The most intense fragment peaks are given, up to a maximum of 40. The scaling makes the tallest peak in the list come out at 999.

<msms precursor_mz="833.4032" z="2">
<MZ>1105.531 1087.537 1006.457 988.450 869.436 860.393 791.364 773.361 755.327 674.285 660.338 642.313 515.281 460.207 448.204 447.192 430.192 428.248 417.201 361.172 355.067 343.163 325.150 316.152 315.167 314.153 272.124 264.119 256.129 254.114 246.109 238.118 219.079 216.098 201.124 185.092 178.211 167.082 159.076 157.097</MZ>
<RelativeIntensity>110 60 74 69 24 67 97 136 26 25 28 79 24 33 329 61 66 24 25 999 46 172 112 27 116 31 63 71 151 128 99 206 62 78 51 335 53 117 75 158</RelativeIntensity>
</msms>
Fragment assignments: 264.119 = y3, 361.172 = y4, 448.204 = y5, 219.079 = b2, 447.192 = b4, 791.364 = b8, 1006.457 = b10, 1105.531 = b11, 159.076 = y2-H2O, 246.109 = y3-H2O, 343.163 = y4-H2O, 430.192 = y5-H2O, 314.153 = b3-H2O, 674.285 = b7-H2O, 773.361 = b8-H2O, 860.393 = b9-H2O, 988.450 = b10-H2O, 157.097 = int. GV, 167.082 = int. SP-H2O, 185.092 = int. SP, 201.124 = int. SL, 216.098 = int. SQ, 238.118 = int. PSA-H2O, 254.114 = int. SPS-H2O, 256.129 = int. PSA, 272.124 = int. SPS, 315.167 = int. VSQ, 316.152 = int. SLD, 417.201 = int. SLDT
Call: MSLDTSGVSQVLSPSAS
Probability: 99%
Elemental formula: C68H116N18O28S
Precursor error: -0.5 ppm
Matched intensity: 89%
Backbone bonds with an ion: 8 of 16

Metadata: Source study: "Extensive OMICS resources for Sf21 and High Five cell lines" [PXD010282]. Species listed for the study: Spodoptera frugiperda and Trichoplusia ni. Digestion was done with trypsin. Peaks come from MaxQuant's processed lists, in which most multiply charged fragments are given as 1+.